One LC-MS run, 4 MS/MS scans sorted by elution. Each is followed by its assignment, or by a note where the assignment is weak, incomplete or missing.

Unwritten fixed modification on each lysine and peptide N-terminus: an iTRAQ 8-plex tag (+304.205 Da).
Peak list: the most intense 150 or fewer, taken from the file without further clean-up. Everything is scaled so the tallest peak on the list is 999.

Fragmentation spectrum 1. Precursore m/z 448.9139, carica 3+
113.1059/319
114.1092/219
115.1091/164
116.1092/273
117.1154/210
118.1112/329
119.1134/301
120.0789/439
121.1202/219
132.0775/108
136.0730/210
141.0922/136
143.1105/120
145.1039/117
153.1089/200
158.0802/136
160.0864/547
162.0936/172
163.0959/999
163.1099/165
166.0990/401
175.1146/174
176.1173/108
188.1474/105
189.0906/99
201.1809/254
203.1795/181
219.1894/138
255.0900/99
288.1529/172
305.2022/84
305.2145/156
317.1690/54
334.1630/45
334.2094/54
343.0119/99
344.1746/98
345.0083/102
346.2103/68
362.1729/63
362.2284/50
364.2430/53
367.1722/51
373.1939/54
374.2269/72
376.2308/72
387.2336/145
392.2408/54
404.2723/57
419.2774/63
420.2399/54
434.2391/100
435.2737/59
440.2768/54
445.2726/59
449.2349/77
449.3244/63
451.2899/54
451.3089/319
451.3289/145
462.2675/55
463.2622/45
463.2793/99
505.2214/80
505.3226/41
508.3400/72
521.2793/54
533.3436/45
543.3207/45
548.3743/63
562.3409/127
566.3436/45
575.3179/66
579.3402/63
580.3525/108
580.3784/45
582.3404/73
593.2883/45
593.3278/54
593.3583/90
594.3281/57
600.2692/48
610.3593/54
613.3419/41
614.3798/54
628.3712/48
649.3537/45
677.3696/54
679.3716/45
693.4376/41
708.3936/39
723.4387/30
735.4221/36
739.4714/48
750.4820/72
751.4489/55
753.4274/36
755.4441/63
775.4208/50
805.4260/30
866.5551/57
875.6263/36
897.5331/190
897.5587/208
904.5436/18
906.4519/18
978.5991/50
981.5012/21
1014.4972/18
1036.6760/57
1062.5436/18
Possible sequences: unidentified

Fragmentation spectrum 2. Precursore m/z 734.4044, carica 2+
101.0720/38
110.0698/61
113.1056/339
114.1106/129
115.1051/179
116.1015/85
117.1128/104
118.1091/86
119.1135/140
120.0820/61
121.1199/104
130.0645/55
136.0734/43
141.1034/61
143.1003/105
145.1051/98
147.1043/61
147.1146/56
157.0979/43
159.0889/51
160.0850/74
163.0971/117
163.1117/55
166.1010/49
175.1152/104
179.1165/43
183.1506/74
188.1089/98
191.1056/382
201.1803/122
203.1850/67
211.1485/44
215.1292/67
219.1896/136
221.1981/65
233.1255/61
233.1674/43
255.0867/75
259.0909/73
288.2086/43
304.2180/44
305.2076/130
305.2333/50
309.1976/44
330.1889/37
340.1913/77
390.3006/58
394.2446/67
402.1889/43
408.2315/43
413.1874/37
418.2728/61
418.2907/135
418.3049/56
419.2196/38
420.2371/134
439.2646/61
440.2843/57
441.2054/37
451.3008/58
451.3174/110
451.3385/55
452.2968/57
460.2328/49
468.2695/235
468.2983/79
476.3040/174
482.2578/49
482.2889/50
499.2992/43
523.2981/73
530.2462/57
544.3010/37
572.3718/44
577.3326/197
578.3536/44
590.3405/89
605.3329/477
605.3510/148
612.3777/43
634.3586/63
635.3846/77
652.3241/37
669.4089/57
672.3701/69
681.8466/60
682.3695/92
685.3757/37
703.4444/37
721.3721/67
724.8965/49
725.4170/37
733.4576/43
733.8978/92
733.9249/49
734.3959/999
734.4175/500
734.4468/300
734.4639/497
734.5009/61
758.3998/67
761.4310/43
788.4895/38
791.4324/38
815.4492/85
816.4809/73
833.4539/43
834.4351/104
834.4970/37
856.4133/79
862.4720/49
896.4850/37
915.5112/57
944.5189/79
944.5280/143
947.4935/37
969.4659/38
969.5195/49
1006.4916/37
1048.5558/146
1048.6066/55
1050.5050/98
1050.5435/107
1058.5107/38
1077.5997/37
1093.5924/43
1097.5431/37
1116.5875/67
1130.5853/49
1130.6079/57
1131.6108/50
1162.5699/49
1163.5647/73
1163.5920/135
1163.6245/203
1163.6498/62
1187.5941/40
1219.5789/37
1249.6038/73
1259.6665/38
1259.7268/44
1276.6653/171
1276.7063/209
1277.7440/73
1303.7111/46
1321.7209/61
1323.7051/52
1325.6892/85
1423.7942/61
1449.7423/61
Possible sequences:
  DTMFGLPLNR, probability 45%
Fragment ions: 175.1152: y1 | 499.2992: y4 | 612.3777: y5 | 669.4089: y6 | 816.4809: y7 | 947.4935: y8 | 1048.5558: y9 | 420.2371: b1 | 652.3241: b3 | 856.4133: b5 | 1276.6653: b9-NH3 | 734.3959: precursor++ | 113.1056: tag reporter | 114.1106: tag reporter | 115.1051: tag reporter | 116.1015: tag reporter | 117.1128: tag reporter | 118.1091: tag reporter | 119.1135: tag reporter | 121.1199: tag reporter

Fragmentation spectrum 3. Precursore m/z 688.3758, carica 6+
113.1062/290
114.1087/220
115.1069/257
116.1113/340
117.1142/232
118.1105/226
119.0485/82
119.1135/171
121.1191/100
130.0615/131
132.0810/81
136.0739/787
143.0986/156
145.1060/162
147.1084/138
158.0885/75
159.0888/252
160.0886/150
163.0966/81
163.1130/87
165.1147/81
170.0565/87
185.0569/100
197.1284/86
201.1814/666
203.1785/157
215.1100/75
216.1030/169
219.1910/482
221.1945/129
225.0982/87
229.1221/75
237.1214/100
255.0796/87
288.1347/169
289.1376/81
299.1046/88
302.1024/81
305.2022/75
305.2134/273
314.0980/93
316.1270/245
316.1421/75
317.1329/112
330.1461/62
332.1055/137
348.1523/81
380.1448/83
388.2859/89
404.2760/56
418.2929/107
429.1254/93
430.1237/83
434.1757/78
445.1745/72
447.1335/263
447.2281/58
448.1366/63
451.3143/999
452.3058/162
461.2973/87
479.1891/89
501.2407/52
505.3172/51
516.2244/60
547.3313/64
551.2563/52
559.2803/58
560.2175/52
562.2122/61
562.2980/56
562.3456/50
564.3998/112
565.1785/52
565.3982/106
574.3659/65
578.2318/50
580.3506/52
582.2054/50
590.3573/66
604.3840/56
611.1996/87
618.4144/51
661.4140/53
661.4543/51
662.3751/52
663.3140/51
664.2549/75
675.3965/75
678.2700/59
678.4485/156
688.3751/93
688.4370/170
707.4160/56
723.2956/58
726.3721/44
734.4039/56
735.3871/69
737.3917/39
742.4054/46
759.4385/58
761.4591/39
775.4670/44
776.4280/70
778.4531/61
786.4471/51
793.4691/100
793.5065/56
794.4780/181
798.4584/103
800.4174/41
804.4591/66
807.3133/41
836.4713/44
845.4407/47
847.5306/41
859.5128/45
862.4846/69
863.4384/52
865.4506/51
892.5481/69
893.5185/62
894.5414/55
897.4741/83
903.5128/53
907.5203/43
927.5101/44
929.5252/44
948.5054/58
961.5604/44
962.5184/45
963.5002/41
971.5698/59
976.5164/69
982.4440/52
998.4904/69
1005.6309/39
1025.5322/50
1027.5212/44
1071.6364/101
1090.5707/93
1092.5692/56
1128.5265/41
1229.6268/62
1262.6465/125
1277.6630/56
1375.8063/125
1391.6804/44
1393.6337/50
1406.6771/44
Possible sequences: not identified

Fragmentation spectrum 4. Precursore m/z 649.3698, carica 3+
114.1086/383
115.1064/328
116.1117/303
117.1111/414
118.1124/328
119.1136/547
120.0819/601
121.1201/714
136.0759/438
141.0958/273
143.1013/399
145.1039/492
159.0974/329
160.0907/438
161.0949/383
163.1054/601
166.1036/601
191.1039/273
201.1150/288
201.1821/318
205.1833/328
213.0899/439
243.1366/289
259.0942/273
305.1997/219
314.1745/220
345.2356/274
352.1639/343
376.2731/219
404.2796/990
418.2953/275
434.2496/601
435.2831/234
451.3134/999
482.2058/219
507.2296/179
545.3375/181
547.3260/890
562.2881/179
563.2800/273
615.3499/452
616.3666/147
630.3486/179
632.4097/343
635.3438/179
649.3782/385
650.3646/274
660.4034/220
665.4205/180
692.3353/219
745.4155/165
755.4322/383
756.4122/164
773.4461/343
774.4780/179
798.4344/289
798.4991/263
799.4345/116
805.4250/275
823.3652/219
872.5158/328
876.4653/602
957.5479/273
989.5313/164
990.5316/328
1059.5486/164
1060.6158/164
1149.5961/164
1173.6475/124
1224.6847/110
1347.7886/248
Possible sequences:
  VPNASLALALEMSGLR, probability 80%
Fragment ions: 692.3353: y6 | 805.4250: y7 | 876.4653: y8 | 989.5313: y9 | 1173.6475: y11 | 404.2796: b1 | 773.4461: b5 | 957.5479: b7 | 755.4322: b5-H2O | 756.4122: b5-NH3 | 114.1086: tag reporter | 115.1064: tag reporter | 116.1117: tag reporter | 117.1111: tag reporter | 118.1124: tag reporter | 119.1136: tag reporter | 121.1201: tag reporter

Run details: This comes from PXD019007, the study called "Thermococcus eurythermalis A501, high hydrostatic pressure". Sample: Thermococcus eurythermalis. Conditions of this sample: strain: A501; material: cells; medium: Thermococcales rich medium; genome: CP008887-CP008888. The sample was digested using trypsin. What were the spectra measured on? TripleTOF 5600.